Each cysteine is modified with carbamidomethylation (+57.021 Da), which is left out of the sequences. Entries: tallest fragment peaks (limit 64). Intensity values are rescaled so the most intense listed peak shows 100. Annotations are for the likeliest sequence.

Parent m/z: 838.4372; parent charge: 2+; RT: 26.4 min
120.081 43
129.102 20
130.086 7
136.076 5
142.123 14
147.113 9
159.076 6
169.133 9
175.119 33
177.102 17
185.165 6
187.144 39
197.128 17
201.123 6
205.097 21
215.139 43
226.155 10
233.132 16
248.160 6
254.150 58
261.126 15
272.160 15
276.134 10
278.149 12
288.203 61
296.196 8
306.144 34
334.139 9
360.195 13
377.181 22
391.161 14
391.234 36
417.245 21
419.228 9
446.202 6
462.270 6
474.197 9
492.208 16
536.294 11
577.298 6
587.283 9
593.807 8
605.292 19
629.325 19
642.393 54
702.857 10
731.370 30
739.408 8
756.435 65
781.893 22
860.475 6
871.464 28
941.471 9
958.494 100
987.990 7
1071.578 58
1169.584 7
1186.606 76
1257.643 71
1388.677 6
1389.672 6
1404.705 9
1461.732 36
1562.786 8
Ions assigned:
* 120.081 = imm(F)
* 159.076 = int. TG
* 175.119 = y1
* 177.102 = int. GF-CO
* 187.144 = a2
* 197.128 = b2-H2O
* 201.123 = int. LS
* 205.097 = int. GF
* 215.139 = b2
* 226.155 = int. PK
* 254.150 = b3-H2O
* 272.160 = b3
* 276.134 = int. GFA
* 288.203 = y2
* 306.144 = int. TGF
* 334.139 = int. FAD
* 377.181 = int. TGFA
* 391.161 = int. GFAD
* 391.234 = a4
* 417.245 = y3
* 419.228 = b4
* 536.294 = y9++
* 577.298 = a6
* 587.283 = b6-H2O
* 593.807 = y10++
* 605.292 = b6
* 629.325 = y11++
* 642.393 = y5
* 702.857 = y12++
* 731.370 = y13++
* 739.408 = y6-NH3
* 756.435 = y6
* 781.893 = y14++
* 871.464 = y7
* 941.471 = y8-NH3
* 958.494 = y8
* 1071.578 = y9
* 1169.584 = y10-NH3
* 1186.606 = y10
* 1257.643 = y11
* 1388.677 = b13
* 1389.672 = b13 13C
* 1404.705 = y12
* 1461.732 = y13
* 1562.786 = y14
Proposed peptide: ITGFADLSDNPKEIR, probability 0.99
Modified residues: none | Formula: C73H118N20O25 | Explained intensity: 86% | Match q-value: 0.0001 | Order taken from the database: P11-K12

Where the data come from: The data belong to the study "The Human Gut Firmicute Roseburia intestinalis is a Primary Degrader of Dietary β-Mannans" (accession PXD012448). The biological source of the sample is Roseburia intestinalis L1-82. Mid-exponential cultures; bead-beating lysis, TCA precipitation, SDS-PAGE cut into five slices, in-gel tryptic digestion, C18 ZipTip desalting; nanoLC-MS/MS on Q Exactive; MaxQuant label-free quantification. The sample: strain: L1-82; genome: PRJNA30005; medium: YCFA with 0.5% glucose; time: mid-exponential phase. The protein sample was treated with trypsin for digestion. Setup: Q Exactive, HCD.